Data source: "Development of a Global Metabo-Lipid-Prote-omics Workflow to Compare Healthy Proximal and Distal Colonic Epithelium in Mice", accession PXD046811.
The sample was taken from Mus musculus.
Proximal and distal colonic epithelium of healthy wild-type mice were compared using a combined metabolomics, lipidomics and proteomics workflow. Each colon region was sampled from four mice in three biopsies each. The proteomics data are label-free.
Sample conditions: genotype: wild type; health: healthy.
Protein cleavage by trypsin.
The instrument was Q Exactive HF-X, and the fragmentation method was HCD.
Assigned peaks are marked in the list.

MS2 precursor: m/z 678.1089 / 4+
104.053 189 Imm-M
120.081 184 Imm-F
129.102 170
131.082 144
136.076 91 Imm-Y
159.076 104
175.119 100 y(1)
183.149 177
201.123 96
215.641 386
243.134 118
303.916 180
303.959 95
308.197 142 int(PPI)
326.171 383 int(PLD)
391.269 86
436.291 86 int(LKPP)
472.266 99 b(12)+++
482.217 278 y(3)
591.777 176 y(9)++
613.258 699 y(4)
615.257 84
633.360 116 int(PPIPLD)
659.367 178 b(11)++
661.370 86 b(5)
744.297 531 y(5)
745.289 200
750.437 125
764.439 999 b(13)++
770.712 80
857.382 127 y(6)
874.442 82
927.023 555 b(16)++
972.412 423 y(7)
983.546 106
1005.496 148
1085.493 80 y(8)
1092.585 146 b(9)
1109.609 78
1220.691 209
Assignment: YLRLDGNFLKPPIPLDLMMC(+57.02)FR (very high, 99%)
Calculated mass: 2708.4005 Da; Mass error: +2.2 ppm; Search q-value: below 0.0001; Protein: Prolargin (Prelp, Q9JK53); Species: Mus musculus; Precursor neutral mass: 2708.406 Da; Residues whose order the peaks leave open: Y1-D5, G6-L9, K10-P11, C20-F21